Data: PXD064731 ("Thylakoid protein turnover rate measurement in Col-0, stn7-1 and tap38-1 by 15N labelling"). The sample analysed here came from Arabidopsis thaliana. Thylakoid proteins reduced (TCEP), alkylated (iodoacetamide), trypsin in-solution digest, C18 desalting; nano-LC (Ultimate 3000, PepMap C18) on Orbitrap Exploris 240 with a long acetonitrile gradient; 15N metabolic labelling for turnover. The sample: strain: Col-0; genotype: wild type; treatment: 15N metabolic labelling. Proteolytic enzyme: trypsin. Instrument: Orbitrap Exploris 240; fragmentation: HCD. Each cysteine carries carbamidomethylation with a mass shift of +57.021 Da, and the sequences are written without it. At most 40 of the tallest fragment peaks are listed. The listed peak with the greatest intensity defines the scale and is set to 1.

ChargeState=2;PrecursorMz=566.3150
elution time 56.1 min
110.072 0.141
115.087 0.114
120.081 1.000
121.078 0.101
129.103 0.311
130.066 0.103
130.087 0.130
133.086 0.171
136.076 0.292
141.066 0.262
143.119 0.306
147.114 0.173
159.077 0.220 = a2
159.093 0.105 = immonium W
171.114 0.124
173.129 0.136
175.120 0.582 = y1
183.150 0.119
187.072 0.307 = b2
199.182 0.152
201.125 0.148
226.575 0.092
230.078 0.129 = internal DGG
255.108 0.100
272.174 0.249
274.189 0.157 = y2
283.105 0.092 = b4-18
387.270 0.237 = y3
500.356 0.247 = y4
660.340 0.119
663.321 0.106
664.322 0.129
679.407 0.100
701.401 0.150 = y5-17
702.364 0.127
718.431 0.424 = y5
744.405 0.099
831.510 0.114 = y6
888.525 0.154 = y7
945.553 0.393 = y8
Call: ADGGLW[+31.9898]LLVR [good]
Precursor error: +6.2 ppm; Explained intensity: 40%; Cleavages seen: 8 of 9; Measured neutral mass: 1130.615 Da; Order not shown by the fragments: A1-D2